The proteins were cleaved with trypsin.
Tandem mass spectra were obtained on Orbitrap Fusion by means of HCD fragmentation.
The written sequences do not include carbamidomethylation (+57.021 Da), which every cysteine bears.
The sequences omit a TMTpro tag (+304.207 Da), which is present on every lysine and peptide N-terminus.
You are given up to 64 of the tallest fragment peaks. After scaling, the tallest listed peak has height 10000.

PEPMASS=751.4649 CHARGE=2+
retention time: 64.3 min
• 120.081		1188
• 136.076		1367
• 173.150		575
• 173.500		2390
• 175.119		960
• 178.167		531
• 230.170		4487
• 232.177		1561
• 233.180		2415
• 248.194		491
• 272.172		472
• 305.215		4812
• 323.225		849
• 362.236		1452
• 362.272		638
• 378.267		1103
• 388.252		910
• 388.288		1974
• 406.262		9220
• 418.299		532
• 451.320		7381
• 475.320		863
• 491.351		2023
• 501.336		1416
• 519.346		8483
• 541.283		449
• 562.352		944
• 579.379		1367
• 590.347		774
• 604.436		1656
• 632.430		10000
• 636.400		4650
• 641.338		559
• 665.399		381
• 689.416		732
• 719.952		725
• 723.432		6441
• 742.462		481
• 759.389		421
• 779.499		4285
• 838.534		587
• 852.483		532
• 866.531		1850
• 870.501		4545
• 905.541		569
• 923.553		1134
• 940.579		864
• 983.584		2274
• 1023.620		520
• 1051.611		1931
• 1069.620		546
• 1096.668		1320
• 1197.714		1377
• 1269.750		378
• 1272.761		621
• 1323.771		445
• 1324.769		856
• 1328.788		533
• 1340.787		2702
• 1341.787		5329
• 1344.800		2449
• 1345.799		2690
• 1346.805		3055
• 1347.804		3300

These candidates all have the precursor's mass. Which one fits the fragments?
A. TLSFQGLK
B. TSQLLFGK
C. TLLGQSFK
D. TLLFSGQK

D, peptide TLLFSGQK. The b and y ion matches total 6 for A, 4 for B, 8 for C and 14 for D.

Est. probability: 0.99
Fragment assignments: imm(F) (120.08), intact tag (305.22), a1 (378.27), b1 (406.26), y1 (451.32), a2 (491.35), b2-H2O (501.34), b2 (519.35), y2-NH3 (562.35), y2 (579.38), a3 (604.44), b3 (632.43), y3 (636.40), y4 (723.43), prec-H2O^2 (742.46), b4 (779.50), a5 (838.53), y5-H2O (852.48), b5 (866.53), y5 (870.50), b6-H2O (905.54), b6 (923.55), y6 (983.58), a7 (1023.62), b7 (1051.61), y7 (1096.67)